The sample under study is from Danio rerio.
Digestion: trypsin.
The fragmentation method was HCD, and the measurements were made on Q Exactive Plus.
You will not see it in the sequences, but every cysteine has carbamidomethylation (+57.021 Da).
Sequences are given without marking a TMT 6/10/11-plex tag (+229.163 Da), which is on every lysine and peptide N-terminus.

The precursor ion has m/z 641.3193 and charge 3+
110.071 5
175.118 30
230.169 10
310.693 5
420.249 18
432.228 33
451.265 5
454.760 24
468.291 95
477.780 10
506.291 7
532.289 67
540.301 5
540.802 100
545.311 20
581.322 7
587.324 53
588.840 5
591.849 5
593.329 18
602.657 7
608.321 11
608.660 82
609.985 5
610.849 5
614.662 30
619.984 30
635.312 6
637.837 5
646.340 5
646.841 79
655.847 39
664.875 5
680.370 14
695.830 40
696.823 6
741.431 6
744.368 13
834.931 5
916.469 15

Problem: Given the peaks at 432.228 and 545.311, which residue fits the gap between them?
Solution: The residue matching the gap of 113.083 is leucine or isoleucine (L/I), residue mass 113.084.

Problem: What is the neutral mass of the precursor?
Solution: 1920.936 Da, found by subtracting 1.00728 from the m/z and multiplying the difference by 3.

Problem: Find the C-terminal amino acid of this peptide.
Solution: Residue: arginine (R).

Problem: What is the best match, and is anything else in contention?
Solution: SDIPVGRGS[+79.9663]PDPM[+15.9949]IR (very strong)

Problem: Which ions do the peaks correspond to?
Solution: 175.118 -> y1, 230.169 -> cleaved tag, 432.228 -> b2, 468.291 -> y4-64, 477.780 -> b7(2+), 506.291 -> b8(2+), 532.289 -> y4, 540.802 -> b9-98(2+), 545.311 -> b3, 608.660 -> p-98(3+), 619.984 -> p-64(3+), 635.312 -> p-18(3+), 646.841 -> b11-98(2+), 680.370 -> y6-64, 695.830 -> b11(2+), 741.431 -> b5, 744.368 -> y6

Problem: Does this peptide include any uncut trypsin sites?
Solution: Missed after R7; count 1.